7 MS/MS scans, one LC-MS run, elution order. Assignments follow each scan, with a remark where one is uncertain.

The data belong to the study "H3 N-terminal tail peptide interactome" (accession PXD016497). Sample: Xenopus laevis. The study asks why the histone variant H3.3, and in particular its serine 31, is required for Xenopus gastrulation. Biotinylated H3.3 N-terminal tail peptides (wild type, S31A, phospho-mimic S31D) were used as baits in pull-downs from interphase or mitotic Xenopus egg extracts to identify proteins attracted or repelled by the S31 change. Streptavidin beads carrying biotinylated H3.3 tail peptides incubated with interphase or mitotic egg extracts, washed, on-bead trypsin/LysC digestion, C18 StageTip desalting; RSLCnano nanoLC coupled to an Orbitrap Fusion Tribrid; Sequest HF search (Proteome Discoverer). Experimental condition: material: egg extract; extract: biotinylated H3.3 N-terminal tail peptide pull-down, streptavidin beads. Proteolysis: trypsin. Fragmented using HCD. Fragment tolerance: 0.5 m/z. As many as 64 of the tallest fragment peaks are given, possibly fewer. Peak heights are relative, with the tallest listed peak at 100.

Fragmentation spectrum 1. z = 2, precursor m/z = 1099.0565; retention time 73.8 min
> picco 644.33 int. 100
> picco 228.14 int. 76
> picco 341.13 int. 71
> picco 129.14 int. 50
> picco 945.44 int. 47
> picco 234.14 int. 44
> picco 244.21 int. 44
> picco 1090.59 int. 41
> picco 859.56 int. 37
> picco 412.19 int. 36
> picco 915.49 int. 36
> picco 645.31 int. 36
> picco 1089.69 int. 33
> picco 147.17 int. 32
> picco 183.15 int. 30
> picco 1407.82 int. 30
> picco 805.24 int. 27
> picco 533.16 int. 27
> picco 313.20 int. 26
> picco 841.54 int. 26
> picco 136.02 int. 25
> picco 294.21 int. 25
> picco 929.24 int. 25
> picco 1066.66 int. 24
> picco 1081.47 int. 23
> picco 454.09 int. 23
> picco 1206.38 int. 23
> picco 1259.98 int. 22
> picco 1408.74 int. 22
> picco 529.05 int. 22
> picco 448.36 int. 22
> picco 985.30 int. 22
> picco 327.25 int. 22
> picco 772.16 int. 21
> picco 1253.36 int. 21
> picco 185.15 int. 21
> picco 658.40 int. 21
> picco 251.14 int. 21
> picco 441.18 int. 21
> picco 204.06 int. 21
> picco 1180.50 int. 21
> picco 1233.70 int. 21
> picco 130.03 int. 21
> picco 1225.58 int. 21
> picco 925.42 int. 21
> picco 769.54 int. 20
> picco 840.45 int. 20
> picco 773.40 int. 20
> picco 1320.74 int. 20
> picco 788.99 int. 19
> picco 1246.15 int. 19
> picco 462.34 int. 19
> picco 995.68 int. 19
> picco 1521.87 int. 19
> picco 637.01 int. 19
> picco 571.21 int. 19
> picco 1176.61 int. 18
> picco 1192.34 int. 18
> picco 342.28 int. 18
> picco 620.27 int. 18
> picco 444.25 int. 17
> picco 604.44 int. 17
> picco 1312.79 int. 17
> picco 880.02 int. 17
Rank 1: GAVLVCDMSSNFLSKPVDVSK isolated at M+1
P(correct): 99%
Order not fixed by the main ion series: G1-A2, V5-D7, N11-L13, S14-K15, P16-V17, D18-V19
Explained peaks: 644.33 -> y6, 228.14 -> b3, 341.13 -> b4, 129.14 -> b2, 945.44 -> b10-H2O, 234.14 -> y2, 859.56 -> y8, 645.31 -> y6 isotope, 1089.69 -> prec-H2O^2, 147.17 -> y1, 1407.82 -> y13, 313.20 -> a4, 841.54 -> y8-H2O, 1408.74 -> y13 isotope, 448.36 -> y4, 985.30 -> y18^2, 658.40 -> b7, 1233.70 -> y11, 1320.74 -> y12

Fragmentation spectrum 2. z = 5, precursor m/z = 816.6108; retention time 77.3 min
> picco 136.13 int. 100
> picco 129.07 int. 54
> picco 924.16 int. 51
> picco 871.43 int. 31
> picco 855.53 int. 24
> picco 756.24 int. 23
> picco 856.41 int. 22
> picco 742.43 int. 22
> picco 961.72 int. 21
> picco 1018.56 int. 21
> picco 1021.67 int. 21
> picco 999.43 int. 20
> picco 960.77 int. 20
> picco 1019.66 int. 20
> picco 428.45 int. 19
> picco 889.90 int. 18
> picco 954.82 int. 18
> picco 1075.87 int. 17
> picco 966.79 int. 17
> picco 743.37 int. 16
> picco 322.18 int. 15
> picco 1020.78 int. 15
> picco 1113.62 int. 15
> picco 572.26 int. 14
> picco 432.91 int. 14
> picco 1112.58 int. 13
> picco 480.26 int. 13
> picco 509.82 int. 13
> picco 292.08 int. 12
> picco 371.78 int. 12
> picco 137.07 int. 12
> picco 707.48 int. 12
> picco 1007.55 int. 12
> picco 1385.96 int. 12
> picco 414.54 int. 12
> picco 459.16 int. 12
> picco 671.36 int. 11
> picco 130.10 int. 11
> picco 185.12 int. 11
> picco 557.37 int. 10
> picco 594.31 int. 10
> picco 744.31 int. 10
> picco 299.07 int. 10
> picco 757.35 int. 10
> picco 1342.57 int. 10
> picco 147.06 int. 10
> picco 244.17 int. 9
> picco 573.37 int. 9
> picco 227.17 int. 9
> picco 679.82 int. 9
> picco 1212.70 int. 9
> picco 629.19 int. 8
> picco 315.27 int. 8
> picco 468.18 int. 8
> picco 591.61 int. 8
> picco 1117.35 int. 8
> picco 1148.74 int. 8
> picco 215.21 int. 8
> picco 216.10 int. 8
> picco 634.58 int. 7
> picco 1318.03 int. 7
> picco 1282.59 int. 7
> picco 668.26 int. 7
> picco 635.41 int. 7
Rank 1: LAHHLVALYYQSEEQMKEEHLDMAVLKDYIAYAR isolated at M+1
P(correct): 98%
Protein: DNA replication licensing factor mcm4-B (mcm4-b, P30664)
Order not fixed by the main ion series: L1-A2, S12-E14, M16-K17, E18-D22, A24-V25, Y29-I30, A31-R34
Explained peaks: 136.13 -> imm. Y, 924.16 -> y23^3, 871.43 -> y7, 855.53 -> b8, 756.24 -> y6, 742.43 -> b7, 1018.56 -> b9, 1021.67 -> b17^2, 999.43 -> y8, 428.45 -> b8^2, 966.79 -> y24^3, 322.18 -> b3, 572.26 -> b5, 1112.58 -> y9, 480.26 -> y4, 509.82 -> b9^2, 371.78 -> b7^2, 707.48 -> y12^2, 459.16 -> b4, 671.36 -> b6, 185.12 -> b2, 757.35 -> y6 isotope, 679.82 -> y17^3, 1212.70 -> y20^2, 591.61 -> b10^2, 1148.74 -> y19^2, 1282.59 -> y11

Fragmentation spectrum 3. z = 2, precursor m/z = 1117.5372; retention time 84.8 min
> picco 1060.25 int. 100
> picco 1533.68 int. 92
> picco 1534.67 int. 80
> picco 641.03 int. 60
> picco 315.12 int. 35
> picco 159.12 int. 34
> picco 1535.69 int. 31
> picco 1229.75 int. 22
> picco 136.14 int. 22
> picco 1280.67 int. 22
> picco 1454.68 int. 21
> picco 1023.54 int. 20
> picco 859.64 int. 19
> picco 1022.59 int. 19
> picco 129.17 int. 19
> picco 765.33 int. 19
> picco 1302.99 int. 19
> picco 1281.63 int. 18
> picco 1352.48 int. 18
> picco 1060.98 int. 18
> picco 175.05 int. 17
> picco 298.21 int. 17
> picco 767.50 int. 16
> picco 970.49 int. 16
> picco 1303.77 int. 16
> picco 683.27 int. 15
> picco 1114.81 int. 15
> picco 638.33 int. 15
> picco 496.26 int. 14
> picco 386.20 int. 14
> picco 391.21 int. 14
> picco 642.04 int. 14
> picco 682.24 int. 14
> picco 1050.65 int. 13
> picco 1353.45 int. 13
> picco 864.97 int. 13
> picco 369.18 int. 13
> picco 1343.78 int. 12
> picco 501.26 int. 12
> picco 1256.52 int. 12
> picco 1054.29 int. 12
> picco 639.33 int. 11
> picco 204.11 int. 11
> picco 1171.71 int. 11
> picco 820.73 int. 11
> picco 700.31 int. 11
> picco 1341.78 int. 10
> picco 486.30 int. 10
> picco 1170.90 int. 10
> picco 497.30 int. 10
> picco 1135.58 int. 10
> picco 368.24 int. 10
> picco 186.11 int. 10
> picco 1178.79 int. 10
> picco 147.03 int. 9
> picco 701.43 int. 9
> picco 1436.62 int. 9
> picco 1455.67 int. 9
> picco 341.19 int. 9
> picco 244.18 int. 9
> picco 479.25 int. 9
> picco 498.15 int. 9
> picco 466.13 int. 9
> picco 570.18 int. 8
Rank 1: WQANSLPADDLCTENAIMLK isolated at M+1
P(correct): 99%
Order not fixed by the main ion series: W1-Q2, N4-L6, A8-D10, C12-I17, M18-L19
Explained peaks: 1533.68 -> y14, 1534.67 -> y14 isotope, 315.12 -> b2, 1022.59 -> y9, 129.17 -> y1-H2O, 298.21 -> b2-NH3, 767.50 -> y14^2, 683.27 -> b6-NH3 or y12^2, 386.20 -> b3, 391.21 -> y3, 682.24 -> b6-H2O, 369.18 -> b3-NH3, 700.31 -> b6, 486.30 -> y4-H2O, 1135.58 -> y10, 368.24 -> b3-H2O, 147.03 -> y1, 1436.62 -> y13, 570.18 -> b5-NH3

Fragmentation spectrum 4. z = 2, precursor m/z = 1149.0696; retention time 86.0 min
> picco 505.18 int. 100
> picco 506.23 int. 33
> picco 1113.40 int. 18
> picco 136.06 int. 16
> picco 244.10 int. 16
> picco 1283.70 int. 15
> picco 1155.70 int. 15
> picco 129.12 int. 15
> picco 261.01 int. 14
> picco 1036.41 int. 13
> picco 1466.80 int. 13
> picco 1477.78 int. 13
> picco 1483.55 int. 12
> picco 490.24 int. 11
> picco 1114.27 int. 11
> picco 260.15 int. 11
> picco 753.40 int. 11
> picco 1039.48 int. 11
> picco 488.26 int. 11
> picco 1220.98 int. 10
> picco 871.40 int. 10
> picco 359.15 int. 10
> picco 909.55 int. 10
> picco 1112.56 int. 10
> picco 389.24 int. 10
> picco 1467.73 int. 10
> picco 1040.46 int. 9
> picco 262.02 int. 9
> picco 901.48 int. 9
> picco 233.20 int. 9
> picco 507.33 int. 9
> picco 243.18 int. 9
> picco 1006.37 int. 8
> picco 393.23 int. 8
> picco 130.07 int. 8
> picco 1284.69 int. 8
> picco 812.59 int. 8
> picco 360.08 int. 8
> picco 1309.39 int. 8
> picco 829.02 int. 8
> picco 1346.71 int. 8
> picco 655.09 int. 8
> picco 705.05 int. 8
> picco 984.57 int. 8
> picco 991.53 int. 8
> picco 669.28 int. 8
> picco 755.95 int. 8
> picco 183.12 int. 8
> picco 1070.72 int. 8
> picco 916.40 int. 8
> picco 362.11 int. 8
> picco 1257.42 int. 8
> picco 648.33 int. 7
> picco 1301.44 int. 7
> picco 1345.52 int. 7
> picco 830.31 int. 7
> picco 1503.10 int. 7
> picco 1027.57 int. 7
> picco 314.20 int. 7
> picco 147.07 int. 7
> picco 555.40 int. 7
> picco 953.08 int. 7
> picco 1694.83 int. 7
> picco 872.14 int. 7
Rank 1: TMEQINLALNEGNYSIPFNK isolated at M+1
P(correct): 85%
Other candidates: TMEQINLALN(+0.98)EGNYSIPFNK (prob. 5%)
Deamidation and a 13C precursor both add about 1 Da.
Protein: Elongation factor-like 1 (XELAEV_18018281mg, A0A974DCN9)
Order not fixed by the main ion series: T1-M2, I5-L7, L9-E11, G12-I16, P17-F18
Explained peaks (best match): 505.18 -> y4, 506.23 -> y4 isotope, 136.06 -> imm. Y, 244.10 -> y2-NH3, 129.12 -> y1-H2O, 261.01 -> y2, 1466.80 -> y13, 490.24 -> b4, 1039.48 -> y9, 488.26 -> y4-NH3, 1467.73 -> y13 isotope, 901.48 -> b8, 233.20 -> b2, 243.18 -> y2-H2O, 362.11 -> b3, 1257.42 -> b11, 830.31 -> b7, 147.07 -> y1

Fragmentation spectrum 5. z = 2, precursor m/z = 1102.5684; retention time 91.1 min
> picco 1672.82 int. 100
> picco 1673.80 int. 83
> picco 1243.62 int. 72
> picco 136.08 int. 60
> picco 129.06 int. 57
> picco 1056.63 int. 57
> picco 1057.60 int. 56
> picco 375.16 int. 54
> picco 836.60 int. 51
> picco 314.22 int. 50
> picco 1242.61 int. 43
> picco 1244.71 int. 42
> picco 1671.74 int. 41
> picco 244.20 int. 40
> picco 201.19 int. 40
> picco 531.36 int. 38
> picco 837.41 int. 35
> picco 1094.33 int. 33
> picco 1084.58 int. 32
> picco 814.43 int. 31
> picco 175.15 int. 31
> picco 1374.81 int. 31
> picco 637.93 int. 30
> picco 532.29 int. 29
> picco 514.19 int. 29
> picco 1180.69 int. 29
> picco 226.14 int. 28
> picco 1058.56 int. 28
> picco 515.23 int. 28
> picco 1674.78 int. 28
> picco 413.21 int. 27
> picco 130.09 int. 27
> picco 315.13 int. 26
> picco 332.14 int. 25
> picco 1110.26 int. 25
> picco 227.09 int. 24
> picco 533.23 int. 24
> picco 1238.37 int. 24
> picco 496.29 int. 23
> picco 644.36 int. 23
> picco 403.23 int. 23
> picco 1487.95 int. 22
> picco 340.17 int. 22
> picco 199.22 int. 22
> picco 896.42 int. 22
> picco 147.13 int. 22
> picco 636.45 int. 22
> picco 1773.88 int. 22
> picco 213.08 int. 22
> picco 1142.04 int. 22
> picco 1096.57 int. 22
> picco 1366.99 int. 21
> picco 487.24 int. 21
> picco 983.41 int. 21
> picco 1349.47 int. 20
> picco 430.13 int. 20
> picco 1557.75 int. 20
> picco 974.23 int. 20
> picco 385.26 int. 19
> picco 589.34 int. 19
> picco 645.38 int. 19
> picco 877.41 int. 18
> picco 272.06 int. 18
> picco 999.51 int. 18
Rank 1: ETTVTPSNMWGGQGLLGVSIR isolated at M+1
P(correct): 99%
Order not fixed by the main ion series: E1-T3, V4-T5, P6-S7, N8-M9, G12-Q13, G14-L15, G17-V18, S19-I20
Explained peaks: 1672.82 -> b16, 1673.80 -> b16 isotope, 1243.62 -> b12-H2O, 1056.63 -> y11, 375.16 -> y3, 836.60 -> y16^2, 314.22 -> b3-H2O, 1242.61 -> y12, 1244.71 -> b12-H2O isotope, 1671.74 -> y16, 531.36 -> y5, 814.43 -> y8, 175.15 -> y1, 532.29 -> b5, 514.19 -> b5-H2O, 413.21 -> b4-H2O, 332.14 -> b3, 644.36 -> y6, 403.23 -> a4, 1487.95 -> y14, 213.08 -> b2-H2O, 1557.75 -> y15-NH3, 999.51 -> y10

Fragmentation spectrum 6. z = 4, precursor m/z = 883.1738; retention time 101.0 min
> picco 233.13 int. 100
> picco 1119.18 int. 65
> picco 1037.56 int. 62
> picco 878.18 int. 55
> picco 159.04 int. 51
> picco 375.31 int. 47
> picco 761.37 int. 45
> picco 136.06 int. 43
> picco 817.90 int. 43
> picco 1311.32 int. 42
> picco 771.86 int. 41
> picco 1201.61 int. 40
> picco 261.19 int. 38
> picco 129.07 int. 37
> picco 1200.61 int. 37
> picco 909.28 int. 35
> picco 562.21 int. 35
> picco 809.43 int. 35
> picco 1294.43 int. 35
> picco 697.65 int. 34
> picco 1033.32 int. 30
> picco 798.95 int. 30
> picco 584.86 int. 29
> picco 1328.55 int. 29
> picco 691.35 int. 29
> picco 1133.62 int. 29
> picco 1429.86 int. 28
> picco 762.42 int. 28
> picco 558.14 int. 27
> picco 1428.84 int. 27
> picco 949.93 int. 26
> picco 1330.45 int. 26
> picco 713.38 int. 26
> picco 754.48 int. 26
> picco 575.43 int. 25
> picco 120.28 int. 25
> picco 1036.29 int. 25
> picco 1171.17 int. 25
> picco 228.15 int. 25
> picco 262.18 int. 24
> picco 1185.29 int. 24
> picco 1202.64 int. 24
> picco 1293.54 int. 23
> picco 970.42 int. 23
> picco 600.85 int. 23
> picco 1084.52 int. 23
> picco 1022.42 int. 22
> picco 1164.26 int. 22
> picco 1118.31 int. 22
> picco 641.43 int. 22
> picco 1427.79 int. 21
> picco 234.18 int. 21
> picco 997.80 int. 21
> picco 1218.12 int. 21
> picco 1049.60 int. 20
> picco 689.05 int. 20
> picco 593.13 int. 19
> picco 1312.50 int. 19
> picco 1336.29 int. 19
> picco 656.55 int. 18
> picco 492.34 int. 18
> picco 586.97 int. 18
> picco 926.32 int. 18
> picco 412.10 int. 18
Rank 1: LFNMNDDGKEEPPTTLLWVQYYLAQHYDK isolated at M+1
P(correct): 65%
Other candidates: LFNMNDDGKEEPPTTLLWVQ(+0.98)YYLAQHYDK (prob. 5%); LFNMN(+0.98)DDGKEEPPTTLLWVQYYLAQHYDK (prob. 5%)
Explained peaks (best match): 233.13 -> a2, 1037.56 -> y8, 159.04 -> imm. W, 375.31 -> b3, 761.37 -> y6, 136.06 -> imm. Y, 261.19 -> b2, 129.07 -> y1-H2O, 1200.61 -> y9, 562.21 -> y4, 1328.55 -> y10 or b22^2, 762.42 -> y6 isotope, 262.18 -> y2, 1293.54 -> b11, 600.85 -> y9^2, 1427.79 -> y11

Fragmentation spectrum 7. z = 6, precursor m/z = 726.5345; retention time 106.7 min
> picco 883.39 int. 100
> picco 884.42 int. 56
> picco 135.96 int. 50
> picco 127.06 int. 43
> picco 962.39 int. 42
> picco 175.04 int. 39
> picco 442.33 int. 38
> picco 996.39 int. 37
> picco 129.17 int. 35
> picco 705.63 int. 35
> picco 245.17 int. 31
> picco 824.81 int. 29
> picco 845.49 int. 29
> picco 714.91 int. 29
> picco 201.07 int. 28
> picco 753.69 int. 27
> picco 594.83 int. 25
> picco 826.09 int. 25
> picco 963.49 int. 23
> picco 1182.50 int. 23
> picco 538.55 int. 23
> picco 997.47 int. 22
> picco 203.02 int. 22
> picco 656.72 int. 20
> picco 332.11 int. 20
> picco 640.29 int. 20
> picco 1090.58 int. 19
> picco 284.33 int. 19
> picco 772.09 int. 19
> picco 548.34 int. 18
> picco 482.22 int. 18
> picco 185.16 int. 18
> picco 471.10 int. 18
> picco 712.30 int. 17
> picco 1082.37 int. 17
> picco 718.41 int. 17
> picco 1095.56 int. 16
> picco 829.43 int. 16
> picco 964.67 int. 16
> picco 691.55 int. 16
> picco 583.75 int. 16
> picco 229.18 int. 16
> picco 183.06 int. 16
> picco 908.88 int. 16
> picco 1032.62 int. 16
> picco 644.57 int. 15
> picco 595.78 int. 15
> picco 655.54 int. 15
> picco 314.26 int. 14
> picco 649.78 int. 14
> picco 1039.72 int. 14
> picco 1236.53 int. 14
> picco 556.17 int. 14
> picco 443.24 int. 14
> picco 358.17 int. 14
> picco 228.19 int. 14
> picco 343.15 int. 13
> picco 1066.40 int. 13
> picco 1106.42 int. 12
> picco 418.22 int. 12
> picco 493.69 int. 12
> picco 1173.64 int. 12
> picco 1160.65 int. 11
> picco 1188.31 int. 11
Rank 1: AMEVDERPTEQYSDIGGLDKQIQELVEAIVLPMNHKEK isolated at M+1
P(correct): 70%
Other candidates: AMEVDERPTEQ(+0.98)YSDIGGLDKQIQELVEAIVLPMNHKEK (prob. 10%)
Explained peaks (best match): 883.39 -> y7, 884.42 -> y7 isotope, 135.96 -> imm. Y, 175.04 -> a2, 442.33 -> y7^2, 996.39 -> y8, 129.17 -> y1-H2O, 1182.50 -> b21^2, 997.47 -> y8 isotope, 203.02 -> b2, 332.11 -> b3, 640.29 -> y11^2, 548.34 -> y9^2, 1095.56 -> y9, 655.54 -> y5